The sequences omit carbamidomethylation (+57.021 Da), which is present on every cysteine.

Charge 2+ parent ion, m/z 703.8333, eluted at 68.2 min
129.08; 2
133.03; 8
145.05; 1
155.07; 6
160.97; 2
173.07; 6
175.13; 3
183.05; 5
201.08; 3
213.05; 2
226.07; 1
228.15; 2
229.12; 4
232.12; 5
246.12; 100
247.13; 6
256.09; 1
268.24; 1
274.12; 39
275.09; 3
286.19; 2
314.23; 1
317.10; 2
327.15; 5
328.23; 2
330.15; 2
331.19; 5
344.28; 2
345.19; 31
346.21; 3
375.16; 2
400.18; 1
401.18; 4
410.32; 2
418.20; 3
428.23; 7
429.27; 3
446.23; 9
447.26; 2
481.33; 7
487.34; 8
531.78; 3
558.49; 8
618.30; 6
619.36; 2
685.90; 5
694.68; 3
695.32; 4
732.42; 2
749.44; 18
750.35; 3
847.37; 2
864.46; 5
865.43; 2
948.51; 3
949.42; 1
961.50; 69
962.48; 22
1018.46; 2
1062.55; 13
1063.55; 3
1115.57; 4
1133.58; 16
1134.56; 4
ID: CIATPDMMGVVGR
Assignment confidence: near certain
Elemental formula: C57H99N17O18S3
Monoisotopic mass: 1405.6516 Da
Mass error: +0.3 ppm
Matched intensity: 81%
Bond coverage: 10 of 12
Precursor neutral mass: 1405.652 Da
Assigned peaks: 175.13 y(1) +R, 232.12 y(2) +G, 331.19 y(3) +V, 487.34 y(5) +GV, 618.30 y(6) +M, 749.44 y(7) +M, 864.46 y(8) +D, 961.50 y(9) +P, 481.33 y(9)++, 1062.55 y(10) +T, 531.78 y(10)++, 1133.58 y(11) +A, 274.12 b(2) +CI, 345.19 b(3) +A, 446.23 b(4) +T, 732.42 y(7)-NH3, 1115.57 y(11)-H2O, 256.09 b(2)-H2O, 327.15 b(3)-H2O, 428.23 b(4)-H2O, 133.03 a(1), 246.12 a(2), 418.20 a(4), 429.27 b(4)-H2O M+1, 447.26 b(4) M+1, 619.36 y(6) M+1, 750.35 y(7) M+1, 865.43 y(8) M+1, 962.48 y(9) M+1, 1063.55 y(10) M+1, 1134.56 y(11) M+1

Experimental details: Organisms in this study: Rhizobium sp. Leaf68 and Sphingomonas sp. Leaf257. For digestion, trypsin was used. Note that the data were acquired on Orbitrap Fusion with HCD fragmentation. Fragment m/z values are accurate only to about 0.5.